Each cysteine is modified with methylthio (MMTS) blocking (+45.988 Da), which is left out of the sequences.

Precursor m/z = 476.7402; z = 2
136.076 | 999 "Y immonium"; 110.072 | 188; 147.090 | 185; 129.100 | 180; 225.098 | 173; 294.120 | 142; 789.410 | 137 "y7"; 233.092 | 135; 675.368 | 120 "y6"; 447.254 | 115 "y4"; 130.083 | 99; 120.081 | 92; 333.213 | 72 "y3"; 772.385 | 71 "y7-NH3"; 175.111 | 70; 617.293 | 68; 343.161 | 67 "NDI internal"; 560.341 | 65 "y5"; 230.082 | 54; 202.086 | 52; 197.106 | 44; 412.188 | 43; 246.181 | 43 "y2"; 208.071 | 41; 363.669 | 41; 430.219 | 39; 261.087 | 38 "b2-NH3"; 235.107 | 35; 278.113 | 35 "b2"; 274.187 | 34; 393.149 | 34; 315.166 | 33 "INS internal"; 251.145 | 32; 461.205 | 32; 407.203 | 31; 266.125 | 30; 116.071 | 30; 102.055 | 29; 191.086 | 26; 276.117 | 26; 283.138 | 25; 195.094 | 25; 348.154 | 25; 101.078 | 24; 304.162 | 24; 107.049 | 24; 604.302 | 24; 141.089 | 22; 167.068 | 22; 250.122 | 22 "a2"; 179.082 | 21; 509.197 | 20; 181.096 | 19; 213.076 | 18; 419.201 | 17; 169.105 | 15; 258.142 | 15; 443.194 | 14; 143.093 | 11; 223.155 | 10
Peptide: YNDINSVK
Confidence in the match: 99%
Mass error: -0.3 ppm
Explained intensity: 43%
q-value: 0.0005
Organism: Campylobacter jejuni
Order not shown by the fragments: V7-K8

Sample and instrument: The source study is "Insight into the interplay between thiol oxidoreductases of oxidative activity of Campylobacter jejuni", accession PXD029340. The sample derives from Campylobacter jejuni subsp. jejuni 81116. Digestion was done with trypsin. The peptides were measured on Q Exactive.